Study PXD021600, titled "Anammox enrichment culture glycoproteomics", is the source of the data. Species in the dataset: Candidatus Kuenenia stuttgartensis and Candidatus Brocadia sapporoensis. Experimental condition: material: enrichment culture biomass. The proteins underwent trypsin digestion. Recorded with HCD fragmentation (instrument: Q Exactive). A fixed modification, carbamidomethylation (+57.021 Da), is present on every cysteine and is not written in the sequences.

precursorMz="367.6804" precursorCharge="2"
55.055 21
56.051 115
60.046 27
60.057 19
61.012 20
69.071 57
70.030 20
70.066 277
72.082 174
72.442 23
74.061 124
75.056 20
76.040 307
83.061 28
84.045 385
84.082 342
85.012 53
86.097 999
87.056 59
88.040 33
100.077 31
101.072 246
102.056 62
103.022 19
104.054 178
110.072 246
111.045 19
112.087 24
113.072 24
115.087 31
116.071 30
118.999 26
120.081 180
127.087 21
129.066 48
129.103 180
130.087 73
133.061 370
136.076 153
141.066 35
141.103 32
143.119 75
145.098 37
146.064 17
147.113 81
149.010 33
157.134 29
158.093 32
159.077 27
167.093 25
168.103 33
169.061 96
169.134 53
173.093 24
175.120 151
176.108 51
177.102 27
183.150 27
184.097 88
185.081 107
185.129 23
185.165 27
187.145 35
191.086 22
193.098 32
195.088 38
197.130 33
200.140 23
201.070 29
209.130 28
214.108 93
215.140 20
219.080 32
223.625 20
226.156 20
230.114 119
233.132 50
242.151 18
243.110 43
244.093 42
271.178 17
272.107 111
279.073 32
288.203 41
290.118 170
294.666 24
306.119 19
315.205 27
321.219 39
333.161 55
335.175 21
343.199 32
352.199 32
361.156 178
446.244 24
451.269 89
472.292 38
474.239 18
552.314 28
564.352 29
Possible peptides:
#1 MSAAIQGG - 0.98
Elemental formula: C29H51N9O11S
From protein: Formate/nitrite transporter family protein (focA, Q1Q1C7)
Residues: 266-273
Taxon: Kuenenia stuttgartiensis
Neutral mass: 733.346 Da
Fragment assignments:
60.05 → S immonium
76.04 → y1
84.05 → Q-NH3 immonium
86.10 → L/I immonium
101.07 → Q immonium
104.05 → M immonium
133.06 → y2
191.09 → a2
201.07 → b2-H2O
219.08 → b2
230.11 → int SAA
243.11 → y3-H2O
244.09 → y3-NH3
272.11 → b3-H2O
290.12 → b3
333.16 → a4
343.20 → int SAAI
361.16 → b4
446.24 → a5
474.24 → b5